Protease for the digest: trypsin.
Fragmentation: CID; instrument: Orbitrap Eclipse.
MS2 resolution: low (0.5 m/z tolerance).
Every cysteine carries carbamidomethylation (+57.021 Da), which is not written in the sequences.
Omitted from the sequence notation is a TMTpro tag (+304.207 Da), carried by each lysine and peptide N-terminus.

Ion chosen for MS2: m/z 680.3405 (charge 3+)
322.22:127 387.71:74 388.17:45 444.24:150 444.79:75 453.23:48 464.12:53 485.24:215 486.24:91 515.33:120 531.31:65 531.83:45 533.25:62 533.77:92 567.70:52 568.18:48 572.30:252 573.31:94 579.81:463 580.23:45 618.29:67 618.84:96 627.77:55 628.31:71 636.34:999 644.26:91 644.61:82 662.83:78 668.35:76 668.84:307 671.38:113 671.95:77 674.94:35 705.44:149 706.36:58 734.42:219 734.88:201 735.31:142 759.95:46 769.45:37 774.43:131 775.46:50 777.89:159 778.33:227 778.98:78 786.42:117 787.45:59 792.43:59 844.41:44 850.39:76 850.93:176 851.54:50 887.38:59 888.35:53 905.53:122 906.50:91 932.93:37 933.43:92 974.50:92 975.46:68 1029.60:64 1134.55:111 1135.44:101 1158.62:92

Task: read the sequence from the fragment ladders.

The 3+ precursor ion, m/z 680.3405, has neutral mass 2038.000 Da.

y ions: C-terminus first, starting mass water plus a proton (19.018):
y2 322.22: +303.20 = a gap (could be F + R, or M(+15.99) + R, in either order)
y3 485.24: +163.02 = Y
y4 572.30: +87.06 = S
y5 671.38: +99.08 = V
y6 786.42: +115.04 = D
y7 887.38: +100.96 = T
y8 974.50: +87.12 = S
y9 1134.55: +160.05 = C(+57.02)
The last y ion falls 904.46 short of MH+, which corresponds to unidentified residues

b ions read from the N-terminal end; the starting point is a proton (1.007):
b? 705.44: +704.43 = unidentified residues
b? 792.43: +86.99 = S
b? 905.53: +113.10 = L/I

Combined: {704.43}SLCSTDVSY{303.20}. These steps give only the mass of each gap. L = Leu or Ile.

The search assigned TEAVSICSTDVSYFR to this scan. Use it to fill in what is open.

704.43: (+304.21)-TEAV, 704.403 by calculation
303.20: FR, 303.170 by calculation
Peptide mass: 2038.000 Da (calculated).

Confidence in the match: 0.99
Interpreted peaks:
- 322.22: y2
- 444.24: y7 2+
- 485.24: y3
- 486.24: y3 isotope
- 533.77: b7 2+
- 572.30: y4
- 573.31: y4 isotope
- 671.38: y5
- 705.44: b4
- 706.36: b4 isotope
- 734.42: b11 2+
- 774.43: b5-H2O
- 775.46: b5-H2O isotope
- 778.33: b12 2+
- 786.42: y6
- 787.45: y6 isotope
- 792.43: b5
- 850.39: b13-H2O 2+
- 887.38: y7
- 905.53: b6
- 933.43: b14 2+
- 974.50: y8
- 975.46: y8 isotope
- 1134.55: y9
- 1135.44: y9 isotope